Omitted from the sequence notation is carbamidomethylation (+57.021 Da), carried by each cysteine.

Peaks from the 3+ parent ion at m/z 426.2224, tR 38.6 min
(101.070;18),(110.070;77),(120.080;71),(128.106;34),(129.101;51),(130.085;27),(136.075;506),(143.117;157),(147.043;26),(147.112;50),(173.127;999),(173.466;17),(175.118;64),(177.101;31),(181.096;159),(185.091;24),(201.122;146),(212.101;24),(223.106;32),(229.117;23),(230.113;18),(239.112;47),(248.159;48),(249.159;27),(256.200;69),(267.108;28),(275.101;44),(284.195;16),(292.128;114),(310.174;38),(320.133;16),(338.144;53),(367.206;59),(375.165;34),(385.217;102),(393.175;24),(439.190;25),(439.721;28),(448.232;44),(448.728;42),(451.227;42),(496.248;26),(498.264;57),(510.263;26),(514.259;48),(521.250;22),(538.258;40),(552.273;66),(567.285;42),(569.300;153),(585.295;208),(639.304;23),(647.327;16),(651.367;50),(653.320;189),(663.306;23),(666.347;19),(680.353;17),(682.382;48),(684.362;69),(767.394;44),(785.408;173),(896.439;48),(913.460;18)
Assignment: SLYQTVAEHTK
ID confidence: 0.99
Alternatives: -
Theoretical neutral mass: 1275.6459 Da | Error: -0.4 ppm | Cleavages seen: 9 of 10 | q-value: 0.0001 | Protein match: Annexin (H4Q32_018301, A0ABQ8LD50) | Protein positions: 312-322 | Taxon: Labeo rohita | Precursor neutral mass: 1275.645 Da | Order not fixed by the main ion series: S1-L2
Assignments:
Q immonium: 101.070
H immonium: 110.070
y1-H2O: 129.101
y1-NH3: 130.085
Y immonium: 136.075
y1: 147.112
a2: 173.127
b2: 201.122
internal-QT-H2O: 212.101
internal-QT: 230.113
internal-HT: 239.112
y2: 248.159
internal-EH: 267.108
internal-YQ: 292.128
internal-AEH-H2O: 320.133
internal-AEH: 338.144
y3-H2O: 367.206
internal-YQT-H2O: 375.165
y3: 385.217
internal-YQT: 393.175
internal-AEHT: 439.190
y8-H2O^2+: 448.232
y8-NH3^2+: 448.728
y4-H2O: 496.248
y4: 514.259
y5-H2O: 567.285
y5: 585.295
y6-H2O: 666.347
y6: 684.362
y7-H2O: 767.394
y7: 785.408
y8-NH3: 896.439
y8: 913.460

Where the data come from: The sample derives from Labeo rohita. Conditions of this sample: material: intestine tissue; treatment: vehicle (PBS injection); time: 48 hours post infection. Proteolytic enzyme: trypsin. Acquired on Orbitrap Fusion with HCD.